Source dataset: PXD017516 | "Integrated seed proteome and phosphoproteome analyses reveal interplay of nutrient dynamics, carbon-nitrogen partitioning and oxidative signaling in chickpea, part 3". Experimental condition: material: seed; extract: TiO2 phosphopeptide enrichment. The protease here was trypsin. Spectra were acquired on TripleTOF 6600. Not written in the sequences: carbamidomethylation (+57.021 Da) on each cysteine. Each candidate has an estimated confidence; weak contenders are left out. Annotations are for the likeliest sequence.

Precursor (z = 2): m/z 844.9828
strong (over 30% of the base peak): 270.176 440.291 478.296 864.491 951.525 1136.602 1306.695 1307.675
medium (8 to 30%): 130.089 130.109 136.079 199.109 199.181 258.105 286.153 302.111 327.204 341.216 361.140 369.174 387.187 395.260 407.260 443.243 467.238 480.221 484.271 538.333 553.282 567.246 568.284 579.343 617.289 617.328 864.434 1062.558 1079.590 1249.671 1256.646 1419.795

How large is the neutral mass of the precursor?
1687.951 Da, the result of (m/z minus 1.00728) times 2.

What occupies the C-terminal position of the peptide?
Lysine, symbol K.

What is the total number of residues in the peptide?
17 residues long.

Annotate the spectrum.
407.260: y3, 478.296: y4, 579.343: y5, 864.491: y8, 951.525: y9, 1079.590: y10, 1136.602: y11, 1249.671: y12, 1306.695: y13, 1419.795: y14, 440.291: b5, 130.089: y1-17, 1062.558: y10-17, 387.187: internal-PSTT

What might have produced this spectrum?
VGLIGLGQSPSTTALFK (near certain)

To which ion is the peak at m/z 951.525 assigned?
The peak at m/z 951.525 is the ion y9, which here means the last 9 residues (SPSTTALFK), charge 1+.

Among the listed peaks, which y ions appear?
y3, y4, y5, y8, y9, y10, y11, y12, y13 and y14.

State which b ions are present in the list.
b5.